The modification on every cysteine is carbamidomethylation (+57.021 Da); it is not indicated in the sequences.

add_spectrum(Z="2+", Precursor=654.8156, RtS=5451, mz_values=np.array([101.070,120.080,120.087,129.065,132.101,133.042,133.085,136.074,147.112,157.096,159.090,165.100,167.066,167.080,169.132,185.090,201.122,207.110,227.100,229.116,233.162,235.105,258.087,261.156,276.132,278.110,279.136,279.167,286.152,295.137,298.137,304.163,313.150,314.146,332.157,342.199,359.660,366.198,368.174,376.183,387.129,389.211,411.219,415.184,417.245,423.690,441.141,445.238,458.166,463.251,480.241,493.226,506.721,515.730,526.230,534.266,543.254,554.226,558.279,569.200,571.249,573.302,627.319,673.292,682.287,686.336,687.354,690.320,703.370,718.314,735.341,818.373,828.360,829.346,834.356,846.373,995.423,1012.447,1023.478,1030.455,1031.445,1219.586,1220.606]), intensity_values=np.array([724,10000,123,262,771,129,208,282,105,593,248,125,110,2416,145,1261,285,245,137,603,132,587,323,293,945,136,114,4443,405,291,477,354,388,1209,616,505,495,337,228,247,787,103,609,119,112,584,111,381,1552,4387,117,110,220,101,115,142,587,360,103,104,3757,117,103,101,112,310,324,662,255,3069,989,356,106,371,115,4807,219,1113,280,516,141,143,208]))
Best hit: CPEALFQPSFL, probability 50%; else CPEAIFQPSFL, probability 50%
The sequence fits with Ile and with Leu.
Measured neutral mass: 1307.617 Da
Annotated peaks for the leading candidate: 101.070 (imm Q), 120.080 (imm F), 132.101 (y1), 133.042 (a1), 157.096 (int PS-28), 167.080 (int PS-18), 185.090 (int PS), 207.110 (int SF-28), 227.100 (int PE), 235.105 (int SF), 258.087 (b2), 261.156 (y2-18), 276.132 (int FQ), 279.167 (y2), 295.137 (int QPS-18), 298.137 (int PEA), 313.150 (int QPS), 314.146 (int PSF-18), 332.157 (int PSF), 366.198 (y3), 387.129 (b3), 389.211 (int LFQ), 411.219 (int PEAL), 445.238 (y4-18), 458.166 (b4), 463.251 (y4), 543.254 (a5), 571.249 (b5), 573.302 (y5-18), 690.320 (a6), 718.314 (b6), 818.373 (a7), 828.360 (b7-18), 829.346 (b7-17), 846.373 (b7), 1012.447 (b9-18), 1030.455 (b9)

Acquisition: The sample comes from Homo sapiens. Conditions of this sample: material: tracheal aspirate; clinical group: intubated premature infant with lung injury. Digestion protease: trypsin. How were the spectra acquired? On Q Exactive, using HCD.